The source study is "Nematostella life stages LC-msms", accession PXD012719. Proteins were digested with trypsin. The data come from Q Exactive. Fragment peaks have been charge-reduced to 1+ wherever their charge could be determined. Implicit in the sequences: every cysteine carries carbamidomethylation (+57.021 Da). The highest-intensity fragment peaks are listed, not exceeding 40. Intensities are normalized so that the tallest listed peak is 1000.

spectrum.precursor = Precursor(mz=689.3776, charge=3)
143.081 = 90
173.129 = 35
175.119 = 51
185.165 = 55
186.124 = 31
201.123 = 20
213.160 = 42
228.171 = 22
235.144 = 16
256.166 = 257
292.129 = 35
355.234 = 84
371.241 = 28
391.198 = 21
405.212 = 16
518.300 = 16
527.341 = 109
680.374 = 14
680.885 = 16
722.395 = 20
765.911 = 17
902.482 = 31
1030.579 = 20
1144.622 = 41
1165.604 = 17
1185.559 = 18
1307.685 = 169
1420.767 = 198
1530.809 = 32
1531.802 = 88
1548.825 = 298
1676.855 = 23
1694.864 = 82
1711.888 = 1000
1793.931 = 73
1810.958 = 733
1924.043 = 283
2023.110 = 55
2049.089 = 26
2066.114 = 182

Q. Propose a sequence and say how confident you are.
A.
#1 [+43.0058]-VIVYQLYNKYPDRPVR 85%

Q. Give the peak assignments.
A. b1+ at 143.081; y1+ at 175.119; IV-CO internal at 185.165; y3++ at 186.124; IV internal at 213.160; a2+ at 228.171; b2+ at 256.166; YQ internal at 292.129; b3+ at 355.234; y3+ at 371.241; VYQ internal at 391.198; YQL internal at 405.212; b4+ at 518.300; y4+ at 527.341; y6-NH3+ at 722.395; y12-H2O++ at 765.911; y7+ at 902.482; y8+ at 1030.579; y9+ at 1144.622; y10+ at 1307.685; y11+ at 1420.767; y12-H2O+ at 1530.809; y12-NH3+ at 1531.802; y12+ at 1548.825; y13-NH3+ at 1694.864; y13+ at 1711.888; y14-NH3+ at 1793.931; y14+ at 1810.958; y15+ at 1924.043; parent+ at 2066.114

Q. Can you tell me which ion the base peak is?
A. The peak at m/z 1711.888 is the ion y13+, which here means the last 13 residues (YQLYNKYPDRPVR), charge 1+.

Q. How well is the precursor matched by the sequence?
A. Error in ppm: 0.0 (calculated m/z 689.3776).

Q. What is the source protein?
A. Bactericidal permeability-increasing protein (NEMVEDRAFT_v1g170435, A7SGM5), residues 319 to 334 (other genes whose proteins hold it: 1).

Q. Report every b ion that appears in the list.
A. b1, b2, b3 and b4.